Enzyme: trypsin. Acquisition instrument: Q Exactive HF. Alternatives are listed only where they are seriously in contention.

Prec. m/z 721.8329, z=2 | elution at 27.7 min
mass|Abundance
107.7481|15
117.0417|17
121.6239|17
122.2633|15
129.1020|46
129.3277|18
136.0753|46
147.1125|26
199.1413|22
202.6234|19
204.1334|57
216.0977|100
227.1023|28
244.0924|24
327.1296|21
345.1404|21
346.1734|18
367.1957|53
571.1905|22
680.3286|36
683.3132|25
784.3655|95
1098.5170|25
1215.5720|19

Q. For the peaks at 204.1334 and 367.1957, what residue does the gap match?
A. Subtraction gives 163.0623, which matches the residue mass of tyrosine (Y) (163.0633).

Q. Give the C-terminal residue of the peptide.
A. It is lysine (K).

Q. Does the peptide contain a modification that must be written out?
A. No, there is none to report.

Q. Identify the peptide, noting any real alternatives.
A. TNENTVTNAMYGK 0.99

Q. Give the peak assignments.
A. 129.1020 y1-H2O, 136.0753 Y immonium, 147.1125 y1, 204.1334 y2, 216.0977 b2, 244.0924 NE internal, 327.1296 b3-H2O, 345.1404 b3, 367.1957 y3, 683.3132 y6, 784.3655 y7, 1098.5170 y10

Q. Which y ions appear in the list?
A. y1, y2, y3, y6, y7 and y10.

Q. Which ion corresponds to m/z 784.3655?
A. The peak at m/z 784.3655 belongs to y7, i.e. the last 7 residues (TNAMYGK), charge 1+.